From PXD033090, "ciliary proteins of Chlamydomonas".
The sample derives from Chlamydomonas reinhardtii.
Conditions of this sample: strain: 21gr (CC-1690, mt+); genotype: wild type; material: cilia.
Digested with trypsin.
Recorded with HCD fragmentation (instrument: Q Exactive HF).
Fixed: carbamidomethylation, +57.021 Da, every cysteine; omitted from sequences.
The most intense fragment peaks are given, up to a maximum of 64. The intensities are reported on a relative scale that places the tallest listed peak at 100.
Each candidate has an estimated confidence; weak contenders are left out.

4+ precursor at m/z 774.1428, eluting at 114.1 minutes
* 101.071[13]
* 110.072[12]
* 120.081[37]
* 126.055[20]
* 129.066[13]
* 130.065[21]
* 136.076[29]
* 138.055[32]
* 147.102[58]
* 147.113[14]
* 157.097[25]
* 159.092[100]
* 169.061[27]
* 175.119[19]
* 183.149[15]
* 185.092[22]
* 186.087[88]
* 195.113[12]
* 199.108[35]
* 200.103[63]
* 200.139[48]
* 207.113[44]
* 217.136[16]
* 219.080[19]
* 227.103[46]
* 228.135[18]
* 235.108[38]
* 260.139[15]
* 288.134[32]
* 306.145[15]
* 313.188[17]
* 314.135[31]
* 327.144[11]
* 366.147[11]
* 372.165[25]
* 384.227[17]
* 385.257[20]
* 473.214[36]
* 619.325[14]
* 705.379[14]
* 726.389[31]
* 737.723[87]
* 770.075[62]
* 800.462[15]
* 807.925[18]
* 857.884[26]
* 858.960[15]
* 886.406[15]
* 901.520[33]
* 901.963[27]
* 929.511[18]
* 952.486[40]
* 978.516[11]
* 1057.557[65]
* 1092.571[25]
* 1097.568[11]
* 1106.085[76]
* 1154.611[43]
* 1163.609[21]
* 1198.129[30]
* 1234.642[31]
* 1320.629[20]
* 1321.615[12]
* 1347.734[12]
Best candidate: GQWTPESPPPLTSTYTIFHGERPELPR [confident]
Modifications: none | Monoisotopic mass: 3092.5356 Da | From protein: Uncharacterized protein (CHLRE_11g467582v5, A0A2K3D7C7) | Observed mass: 3092.542 Da | Order taken from the database: G1-Q2, P5-E6, P10-L11, S13-T14, T16-I17, F18-E21, R22-E24, L25-P26
What each peak is: y1 175.119, y3 385.257, y6(2+) 384.227, y10(2+) 619.325, y12(2+) 726.389, y13(2+) 807.925, y15(2+) 901.963, y16(2+) 952.486, y18(2+) 1057.557, y18(3+) 705.379, y19(2+) 1106.085, y19(3+) 737.723, y20(2+) 1154.611, y20(3+) 770.075, y21(2+) 1198.129, b2 186.087, b3 372.165, b4 473.214, y19-NH3(2+) 1097.568, b2-NH3 169.061, int. SP-CO 157.097, int. SP 185.092, int. PP 195.113, int. TP 199.108, int. PE 227.103, int. WT-CO 260.139, int. WT 288.134, int. PES 314.135, imm(Q) 101.071, imm(H) 110.072, imm(F) 120.081, imm(Y) 136.076, imm(W) 159.092